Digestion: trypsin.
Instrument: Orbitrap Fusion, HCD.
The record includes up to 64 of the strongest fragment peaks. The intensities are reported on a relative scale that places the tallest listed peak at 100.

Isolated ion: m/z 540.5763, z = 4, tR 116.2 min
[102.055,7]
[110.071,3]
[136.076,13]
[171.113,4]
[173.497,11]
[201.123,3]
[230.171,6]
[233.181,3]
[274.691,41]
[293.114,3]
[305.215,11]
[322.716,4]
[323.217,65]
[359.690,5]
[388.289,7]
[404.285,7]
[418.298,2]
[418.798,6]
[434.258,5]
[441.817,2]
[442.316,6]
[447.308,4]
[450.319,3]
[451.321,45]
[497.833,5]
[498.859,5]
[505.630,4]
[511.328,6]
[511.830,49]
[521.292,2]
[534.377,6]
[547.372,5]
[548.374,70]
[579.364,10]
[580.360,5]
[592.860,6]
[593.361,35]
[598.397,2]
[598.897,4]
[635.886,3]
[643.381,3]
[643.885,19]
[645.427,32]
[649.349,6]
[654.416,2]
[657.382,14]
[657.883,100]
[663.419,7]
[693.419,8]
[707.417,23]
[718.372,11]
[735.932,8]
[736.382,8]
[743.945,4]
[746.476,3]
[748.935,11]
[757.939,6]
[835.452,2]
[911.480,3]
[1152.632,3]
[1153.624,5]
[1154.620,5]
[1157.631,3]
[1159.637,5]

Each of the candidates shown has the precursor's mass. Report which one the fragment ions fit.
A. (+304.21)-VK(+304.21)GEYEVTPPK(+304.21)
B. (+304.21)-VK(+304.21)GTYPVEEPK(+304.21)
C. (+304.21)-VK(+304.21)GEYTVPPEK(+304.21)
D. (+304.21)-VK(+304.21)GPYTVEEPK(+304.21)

Option A. Totals of matched b and y ions: 14 for A, 8 for B, 9 for C and 6 for D.

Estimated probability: 99%
Fragment ions: y1 (451.321) | y2 (548.374) | y2^2 (274.691) | y3 (645.427) | y3^2 (323.217) | y4 (746.476) | b1 (404.285) | b2^2 (418.798) | b3^2 (447.308) | b4^2 (511.830) | b5^2 (593.361) | b6^2 (657.883) | b7^2 (707.417) | b8^2 (757.939) | b8-H2O^2 (748.935) | internal VT (201.123) | internal EY (293.114) | E immonium (102.055) | Y immonium (136.076) | cleaved tag (305.215)